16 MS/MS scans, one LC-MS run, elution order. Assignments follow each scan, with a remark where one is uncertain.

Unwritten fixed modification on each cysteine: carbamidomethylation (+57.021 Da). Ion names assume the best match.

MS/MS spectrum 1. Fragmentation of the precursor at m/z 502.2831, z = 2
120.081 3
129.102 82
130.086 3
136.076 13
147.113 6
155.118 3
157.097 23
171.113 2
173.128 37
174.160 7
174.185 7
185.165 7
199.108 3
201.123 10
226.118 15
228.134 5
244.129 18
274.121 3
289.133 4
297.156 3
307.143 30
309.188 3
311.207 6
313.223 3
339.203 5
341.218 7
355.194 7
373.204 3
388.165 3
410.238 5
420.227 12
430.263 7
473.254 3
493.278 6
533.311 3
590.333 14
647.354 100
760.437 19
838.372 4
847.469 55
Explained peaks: 147.113 y(1) +K, 307.143 y(2) +C, 420.227 y(3) +L, 533.311 y(4) +L, 590.333 y(5) +G, 647.354 y(6) +G, 760.437 y(7) +I, 847.469 y(8) +S, 157.097 b(2) +GV, 244.129 b(3) +S, 130.086 y(1)-NH3, 289.133 y(2)-H2O, 226.118 b(3)-H2O, 339.203 b(4)-H2O, 129.102 a(2), 493.278 precursor-H2O^2+, 171.113 internal IG, 173.128 internal SI-CO, 201.123 internal SI, 228.134 internal IGG, 274.121 internal LC, 341.218 internal IGGL
Best hit: GVSIGGLLCK, 0.99
Elemental formula: C43H78N12O13S
Monoisotopic mass: 1002.5532 Da
Error: -1.5 ppm
Cleavage: one end was not made by the enzyme

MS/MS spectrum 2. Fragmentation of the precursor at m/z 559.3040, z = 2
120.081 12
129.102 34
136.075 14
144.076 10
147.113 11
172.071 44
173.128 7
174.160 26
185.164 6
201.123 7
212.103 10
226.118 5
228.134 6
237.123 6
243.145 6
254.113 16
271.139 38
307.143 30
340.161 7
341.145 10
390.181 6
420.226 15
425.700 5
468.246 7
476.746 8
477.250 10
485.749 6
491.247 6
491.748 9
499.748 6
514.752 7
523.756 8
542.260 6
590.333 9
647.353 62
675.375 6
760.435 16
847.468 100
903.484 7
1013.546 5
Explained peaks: 147.113 y(1) +K, 307.143 y(2) +C, 420.226 y(3) +L, 590.333 y(5) +GL, 647.353 y(6) +G, 760.435 y(7) +I, 847.468 y(8) +S, 172.071 b(2) +NG, 271.139 b(3) +V, 129.102 y(1)-H2O, 254.113 b(3)-NH3, 340.161 b(4)-H2O, 341.145 b(4)-NH3, 144.076 a(2), 243.145 a(3), 173.128 internal SI-CO, 201.123 internal SI, 228.134 internal IGG
Best hit: NGVSIGGLLCK, 0.99
Elemental formula: C47H84N14O15S
Monoisotopic mass: 1116.5961 Da
Error: -2.4 ppm
Cleavage: one end was not made by the enzyme

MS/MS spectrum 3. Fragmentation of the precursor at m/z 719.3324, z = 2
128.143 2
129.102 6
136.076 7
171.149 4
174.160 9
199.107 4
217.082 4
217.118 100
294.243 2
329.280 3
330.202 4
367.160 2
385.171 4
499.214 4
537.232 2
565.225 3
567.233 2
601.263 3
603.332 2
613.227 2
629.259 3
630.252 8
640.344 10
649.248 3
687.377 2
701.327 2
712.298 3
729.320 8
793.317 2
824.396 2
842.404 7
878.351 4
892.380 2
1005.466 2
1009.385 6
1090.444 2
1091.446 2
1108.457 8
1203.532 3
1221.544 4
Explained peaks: 217.118 y(2) +PT, 330.202 y(3) +I, 217.082 b(2) +TD, 878.351 b(8), 1009.385 b(9) +M, 1108.457 b(10) +V, 1221.544 b(11) +I, 199.107 y(2)-H2O, 1090.444 b(10)-H2O, 1203.532 b(11)-H2O, 385.171 internal PGTE, 499.214 internal PGTEN, 630.252 internal PGTENM, 136.076 Y immonium, 1091.446 b(10)-H2O isotope
Best hit: TDYPGTENMVIPT, 0.90
Elemental formula: C62H96N14O23S
Monoisotopic mass: 1436.6493 Da
Error: +0.6 ppm
Cleavage: one end was not made by the enzyme

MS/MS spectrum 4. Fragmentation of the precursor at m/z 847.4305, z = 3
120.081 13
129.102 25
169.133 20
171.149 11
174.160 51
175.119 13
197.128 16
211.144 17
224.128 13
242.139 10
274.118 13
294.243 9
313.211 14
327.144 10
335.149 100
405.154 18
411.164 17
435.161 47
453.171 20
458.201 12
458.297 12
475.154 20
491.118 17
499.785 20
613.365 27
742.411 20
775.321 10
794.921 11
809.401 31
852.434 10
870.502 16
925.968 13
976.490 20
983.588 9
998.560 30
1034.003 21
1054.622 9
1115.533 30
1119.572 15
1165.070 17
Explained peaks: 175.119 y(1) +R, 613.365 y(5), 742.411 y(6) +E, 870.502 y(7) +K, 983.588 y(8) +L, 1054.622 y(9) +A, 794.921 y(14)^2+, 852.434 y(15)^2+ +D, 925.968 y(16)^2+ +F, 976.490 y(17)^2+ +T, 1034.003 y(18)^2+ +D, 1115.533 y(19)^2+ +Y, 1165.070 y(20)^2+ +V, 809.401 y(21)^3+ +P, 211.144 b(2) +IP, 120.081 F immonium
Best hit: IPVYDTFDGSDFQALKEPIIDR as its M+1 isotope, 0.99
Elemental formula: C116H175N27O37
Monoisotopic mass: 2538.2642 Da

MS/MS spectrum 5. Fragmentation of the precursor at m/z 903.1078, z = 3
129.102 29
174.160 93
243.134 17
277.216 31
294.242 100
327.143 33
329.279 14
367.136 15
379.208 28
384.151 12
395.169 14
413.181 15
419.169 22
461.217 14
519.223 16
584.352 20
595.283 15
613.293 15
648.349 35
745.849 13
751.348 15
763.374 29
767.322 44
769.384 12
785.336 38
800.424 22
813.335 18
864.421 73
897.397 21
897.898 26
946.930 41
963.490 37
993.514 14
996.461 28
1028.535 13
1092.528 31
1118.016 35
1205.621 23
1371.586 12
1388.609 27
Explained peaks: 648.349 y(6), 763.374 y(7) +D, 864.421 y(8) +T, 963.490 y(9) +V, 1092.528 y(10) +E, 1205.621 y(11) +L, 243.134 b(2) +IE, 613.293 b(5) +NQQ, 769.384 b(7) +GV, 1388.609 b(12), 584.352 y(6)-CH4SO, 800.424 y(8)-CH4SO, 1028.535 y(10)-CH4SO, 595.283 b(5)-H2O, 1371.586 b(12)-NH3
Best hit: IENQQGVNNFDEILEVTDGVM[Oxidation]VAR as its M+1 isotope, 0.90
Elemental formula: C114H184N32O42S
Monoisotopic mass: 2705.2967 Da

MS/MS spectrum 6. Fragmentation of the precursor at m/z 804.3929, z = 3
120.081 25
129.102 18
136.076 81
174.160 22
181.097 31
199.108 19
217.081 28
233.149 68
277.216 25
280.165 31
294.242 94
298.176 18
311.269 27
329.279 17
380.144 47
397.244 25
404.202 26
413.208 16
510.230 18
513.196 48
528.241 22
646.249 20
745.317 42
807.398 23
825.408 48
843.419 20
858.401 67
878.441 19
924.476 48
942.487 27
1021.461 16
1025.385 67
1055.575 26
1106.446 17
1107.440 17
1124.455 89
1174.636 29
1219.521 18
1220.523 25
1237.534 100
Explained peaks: 233.149 y(2) +IT, 1174.636 y(13), 217.081 b(2) +TD, 380.144 b(3) +Y, 1025.385 b(9), 1124.455 b(10) +V, 1237.534 b(11) +I, 1106.446 b(10)-H2O, 1219.521 b(11)-H2O, 1220.523 b(11)-NH3, 181.097 internal PT-H2O, 199.108 internal PT, 280.165 internal PTV-H2O, 298.176 internal PTV, 397.244 internal PTVV, 646.249 internal PGTENM[Oxidation], 136.076 Y immonium, 1107.440 b(10)-H2O isotope
Best hit: TDYPGTENM[Oxidation]VIPTVVGGGSTSVIT, 0.90
Elemental formula: C103H167N25O39S
Monoisotopic mass: 2410.1574 Da
Error: -0.2 ppm
Cleavage: one end was not made by the enzyme

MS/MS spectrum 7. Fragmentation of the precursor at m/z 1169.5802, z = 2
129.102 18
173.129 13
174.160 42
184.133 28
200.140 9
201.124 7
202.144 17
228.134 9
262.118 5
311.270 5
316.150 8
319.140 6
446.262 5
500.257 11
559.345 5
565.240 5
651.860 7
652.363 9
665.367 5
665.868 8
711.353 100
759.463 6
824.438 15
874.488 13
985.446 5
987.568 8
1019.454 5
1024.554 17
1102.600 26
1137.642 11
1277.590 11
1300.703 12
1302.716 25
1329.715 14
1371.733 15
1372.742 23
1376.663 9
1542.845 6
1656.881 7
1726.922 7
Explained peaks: 1277.590 y(11), 1376.663 y(12) +V, 665.367 b(7)-H2O
Best hit: VVGDLAQFMVSNTLTEEDVNR as its M+1 isotope, 0.60; or TGEKTISLETIYTRCCHLR, 0.15; or other, 0.25

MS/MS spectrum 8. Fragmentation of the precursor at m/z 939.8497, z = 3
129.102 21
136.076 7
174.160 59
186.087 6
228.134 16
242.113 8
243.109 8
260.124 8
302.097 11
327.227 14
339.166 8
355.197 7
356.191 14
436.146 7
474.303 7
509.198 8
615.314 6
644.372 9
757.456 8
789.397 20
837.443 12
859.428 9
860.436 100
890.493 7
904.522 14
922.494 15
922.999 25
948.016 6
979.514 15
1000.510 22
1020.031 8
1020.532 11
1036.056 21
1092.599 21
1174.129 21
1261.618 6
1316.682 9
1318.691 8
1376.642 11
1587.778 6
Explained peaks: 922.494 y(16)^2+, 979.514 y(17)^2+ +N, 1036.056 y(18)^2+ +L, 1092.599 y(19)^2+ +I, 1174.129 y(20)^2+ +Y, 228.134 b(2) +IN, 356.191 b(4) +AG, 129.102 y(1)-H2O, 890.493 y(16)-CH4SO^2+, 339.166 b(4)-NH3, 615.314 b(6)-NH3, 243.109 internal NAG, 136.076 Y immonium, 922.999 y(16)^2+ isotope
Best hit: INAGLYILNPSVIDLIEM[Oxidation]RPTSIEK as its M+2 isotope, 0.90
Elemental formula: C126H211N31O39S
Monoisotopic mass: 2814.5201 Da

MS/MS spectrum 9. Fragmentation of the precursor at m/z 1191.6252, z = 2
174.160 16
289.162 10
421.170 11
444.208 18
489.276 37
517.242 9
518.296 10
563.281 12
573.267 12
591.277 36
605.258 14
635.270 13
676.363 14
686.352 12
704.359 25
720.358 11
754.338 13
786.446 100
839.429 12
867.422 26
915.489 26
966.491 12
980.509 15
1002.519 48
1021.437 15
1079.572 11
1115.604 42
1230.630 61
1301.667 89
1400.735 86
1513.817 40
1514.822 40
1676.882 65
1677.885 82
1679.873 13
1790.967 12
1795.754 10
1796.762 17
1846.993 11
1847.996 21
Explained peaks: 289.162 y(2) +NR, 489.276 y(4) +SI, 786.446 y(7) +PTV, 915.489 y(8) +E, 1002.519 y(9) +S, 1115.604 y(10) +L, 1230.630 y(11) +D, 1301.667 y(12) +A, 1400.735 y(13) +V, 1513.817 y(14) +I, 1676.882 y(15) +Y, 1846.993 y(17) +GI, 591.277 b(6), 704.359 b(7) +I, 867.422 b(8) +Y, 980.509 b(9) +I, 1079.572 b(10) +V, 573.267 b(6)-H2O, 686.352 b(7)-H2O, 563.281 a(6), 676.363 a(7), 839.429 a(8), 421.170 internal FSDA, 1514.822 y(14) isotope, 1677.885 y(15) isotope, 1847.996 y(17) isotope
Best hit: IFSDAGIYIVADLSEPTVSINR as its M+2 isotope, 0.99
Elemental formula: C107H170N26O35
Monoisotopic mass: 2379.2322 Da

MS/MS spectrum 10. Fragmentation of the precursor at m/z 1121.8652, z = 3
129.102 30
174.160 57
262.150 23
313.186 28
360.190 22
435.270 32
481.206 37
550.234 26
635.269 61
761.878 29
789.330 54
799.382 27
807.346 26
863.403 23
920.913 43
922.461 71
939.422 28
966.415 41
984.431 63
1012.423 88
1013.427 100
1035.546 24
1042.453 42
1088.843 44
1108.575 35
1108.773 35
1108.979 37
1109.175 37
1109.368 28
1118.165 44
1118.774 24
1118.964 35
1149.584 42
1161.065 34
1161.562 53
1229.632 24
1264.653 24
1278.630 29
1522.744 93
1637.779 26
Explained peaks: 435.270 y(3) +LFR, 922.461 y(8), 1035.546 y(9) +L, 1149.584 y(10) +N, 1278.630 y(11) +E, 1522.744 y(13) +PF, 761.878 y(13)^2+, 1637.779 y(14) +D, 1161.065 y(20)^2+, 360.190 b(3) +VPY, 1042.453 b(9), 863.403 b(15)^2+, 920.913 b(16)^2+ +D, 939.422 y(16)-H2O^2+, 313.186 internal PSK, 1161.562 y(20)^2+ isotope
Best hit: VPYVM[Oxidation]DASYPSKIEEDPFENLSDVADLFR as its M+1 isotope, 0.90
Elemental formula: C151H224N34O51S
Monoisotopic mass: 3361.5700 Da

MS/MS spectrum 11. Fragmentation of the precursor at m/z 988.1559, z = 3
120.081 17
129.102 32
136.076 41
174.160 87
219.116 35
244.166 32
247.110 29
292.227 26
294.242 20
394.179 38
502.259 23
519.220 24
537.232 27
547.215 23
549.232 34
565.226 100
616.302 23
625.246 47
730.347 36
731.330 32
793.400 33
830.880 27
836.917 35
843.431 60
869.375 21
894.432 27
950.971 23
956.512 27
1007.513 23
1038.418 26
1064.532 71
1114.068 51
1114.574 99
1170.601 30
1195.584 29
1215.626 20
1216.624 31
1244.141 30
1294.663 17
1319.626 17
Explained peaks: 1195.584 y(11), 1294.663 y(12) +V, 793.400 y(15)^2+ +PGH, 836.917 y(16)^2+ +S, 894.432 y(17)^2+ +D, 950.971 y(18)^2+ +I, 1007.513 y(19)^2+ +L, 1064.532 y(20)^2+ +N, 1114.068 y(21)^2+ +V, 1170.601 y(22)^2+ +L, 1244.141 y(23)^2+ +F, 120.081 F immonium, 1114.574 y(21)^2+ isotope
Best hit: TDGNSFLVNLIDSPGHVDFSSEVTAALR as its M+1 isotope, 0.70; or TDGN[Deamidated]SFLVNLIDSPGHVDFSSEVTAALR, 0.15

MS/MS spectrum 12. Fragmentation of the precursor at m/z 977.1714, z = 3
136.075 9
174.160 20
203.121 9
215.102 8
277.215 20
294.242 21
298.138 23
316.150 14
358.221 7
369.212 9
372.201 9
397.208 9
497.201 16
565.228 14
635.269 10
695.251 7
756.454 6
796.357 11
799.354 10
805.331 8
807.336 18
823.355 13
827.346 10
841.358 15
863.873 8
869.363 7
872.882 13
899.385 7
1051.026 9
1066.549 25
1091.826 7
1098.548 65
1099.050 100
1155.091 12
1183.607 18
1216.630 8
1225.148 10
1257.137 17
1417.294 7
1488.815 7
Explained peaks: 899.385 y(7), 1098.548 y(19)^2+, 1155.091 y(20)^2+ +L, 1183.607 y(21)^2+ +G, 1257.137 y(22)^2+ +F, 215.102 b(2) +VD, 316.150 b(3) +T, 1066.549 y(19)-CH4SO^2+, 298.138 b(3)-H2O, 397.208 b(4)-H2O, 136.075 Y immonium, 1099.050 y(19)^2+ isotope
Best hit: VDTVFGLPGDFNLALLDKIYEVEGM[Oxidation]R as its M+2 isotope, 0.90
Elemental formula: C133H207N31O41S
Monoisotopic mass: 2926.4786 Da

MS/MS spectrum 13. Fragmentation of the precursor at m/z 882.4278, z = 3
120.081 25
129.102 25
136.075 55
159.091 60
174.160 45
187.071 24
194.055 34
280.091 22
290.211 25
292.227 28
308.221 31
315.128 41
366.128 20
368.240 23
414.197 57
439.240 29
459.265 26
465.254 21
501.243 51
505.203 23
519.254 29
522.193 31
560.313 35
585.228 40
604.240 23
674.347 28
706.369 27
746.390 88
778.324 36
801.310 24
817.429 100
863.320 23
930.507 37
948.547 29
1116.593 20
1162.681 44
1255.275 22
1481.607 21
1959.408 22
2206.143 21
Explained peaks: 459.265 y(4), 560.313 y(5) +T, 746.390 y(6) +W, 817.429 y(7) +A, 930.507 y(8) +L, 1116.593 y(9) +W, 187.071 b(2) +DA, 315.128 b(3) +Q, 414.197 b(4) +V, 674.347 b(6) +LF, 501.243 internal WTNV, 120.081 F immonium, 136.075 Y immonium, 159.091 W immonium
Best hit: DAQVLFASTDSEYTWLAWTNVAR as its M+1 isotope, 0.90
Elemental formula: C120H174N30O38
Monoisotopic mass: 2643.2605 Da

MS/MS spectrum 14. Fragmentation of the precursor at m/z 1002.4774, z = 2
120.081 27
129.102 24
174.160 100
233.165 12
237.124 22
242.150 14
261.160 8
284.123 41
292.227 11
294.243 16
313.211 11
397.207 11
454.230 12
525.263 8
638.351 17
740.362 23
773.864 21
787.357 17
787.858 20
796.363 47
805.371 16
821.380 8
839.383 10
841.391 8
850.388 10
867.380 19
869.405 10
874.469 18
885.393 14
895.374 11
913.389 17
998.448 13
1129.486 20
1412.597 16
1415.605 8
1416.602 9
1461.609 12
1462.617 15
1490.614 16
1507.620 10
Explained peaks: 237.124 y(2) +FA, 874.469 y(9), 740.362 b(6), 869.405 b(7) +E, 998.448 b(8) +E, 1129.486 b(9) +M, 1412.597 b(12) +PAD, 242.150 internal IGA, 284.123 internal PAD, 397.207 internal PADI, 454.230 internal PADIG, 525.263 internal PADIGA, 120.081 F immonium
Best hit: FYSTQIEEMPADIGALFA as its M+1 isotope, 0.90
Elemental formula: C92H135N19O29S
Monoisotopic mass: 2001.9394 Da

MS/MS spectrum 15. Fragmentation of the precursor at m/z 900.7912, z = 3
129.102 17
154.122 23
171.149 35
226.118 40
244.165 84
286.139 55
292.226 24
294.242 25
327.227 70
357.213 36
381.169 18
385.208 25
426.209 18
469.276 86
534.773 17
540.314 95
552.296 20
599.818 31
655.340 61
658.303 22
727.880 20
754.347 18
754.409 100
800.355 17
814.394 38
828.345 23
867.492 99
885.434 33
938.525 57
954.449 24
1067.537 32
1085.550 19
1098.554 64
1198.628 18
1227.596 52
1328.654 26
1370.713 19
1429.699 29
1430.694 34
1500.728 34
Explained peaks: 244.165 y(2) +PK, 469.276 y(4) +PQ, 540.314 y(5) +A, 655.340 y(6) +D, 754.409 y(7) +V, 867.492 y(8) +I, 938.525 y(9) +A, 1098.554 y(10) +C, 1227.596 y(11) +E, 1328.654 y(12) +T, 1429.699 y(13) +T, 1500.728 y(14) +A, 286.139 b(3) +N[Deamidated]GL, 385.208 b(4) +V, 658.303 b(7) +DAS, 814.394 b(9) +GV, 885.434 b(10) +A, 1085.550 b(12) +SL, 1198.628 b(13) +L, 1370.713 b(15) +AT, 129.102 y(1)-H2O, 954.449 b(11)-H2O, 1067.537 b(12)-H2O, 357.213 a(4), 226.118 internal PQ, 1430.694 y(13) isotope
Best hit: N[Deamidated]GLVDASGVASLLATTECAIVDAPQPK as its M+2 isotope, 0.90
Elemental formula: C115H192N30O42S
Monoisotopic mass: 2697.3531 Da

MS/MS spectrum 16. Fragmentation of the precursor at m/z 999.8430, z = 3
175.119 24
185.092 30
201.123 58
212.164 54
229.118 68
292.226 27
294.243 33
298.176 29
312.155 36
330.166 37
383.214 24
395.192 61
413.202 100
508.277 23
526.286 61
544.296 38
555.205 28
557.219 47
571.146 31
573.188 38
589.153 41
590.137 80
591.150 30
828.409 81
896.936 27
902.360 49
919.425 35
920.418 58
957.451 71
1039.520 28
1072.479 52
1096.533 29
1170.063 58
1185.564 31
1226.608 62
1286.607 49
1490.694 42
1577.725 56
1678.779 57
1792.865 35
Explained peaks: 175.119 y(1) +R, 383.214 y(3) +AH, 828.409 y(7), 957.451 y(8) +E, 1072.479 y(9) +D, 1185.564 y(10) +L, 1286.607 y(11) +T, 1490.694 y(13) +GF, 1577.725 y(14) +S, 1678.779 y(15) +T, 1096.533 y(20)^2+, 1170.063 y(21)^2+ +F, 1226.608 y(22)^2+ +L, 229.118 b(2) +DL, 330.166 b(3) +T, 544.296 b(5) +TL, 312.155 b(3)-H2O, 413.202 b(4)-H2O, 526.286 b(5)-H2O, 201.123 a(2), 185.092 internal PS
Best hit: DLTTLLFDTALLTSGFTLDEPSNFAHR as its M+2 isotope, 0.99
Elemental formula: C135H207N33O44
Monoisotopic mass: 2994.4975 Da

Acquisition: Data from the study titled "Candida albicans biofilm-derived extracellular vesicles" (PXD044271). Taxonomy: Candida albicans. Proteomic identification of proteins carried by extracellular vesicles isolated from 48-h biofilms of Candida albicans, used to study the vesicles' roles in caspofungin tolerance, biofilm detachment and proteolytic activity. The deposited run covers vesicles from strain SC5314. Conditions of this sample: strain: SC5314; material: biofilm-derived extracellular vesicles; medium: RPMI 1640 with HEPES; time: 48 h biofilm growth. Peptides were produced with trypsin as the protease. MS instrument: Q Exactive HF.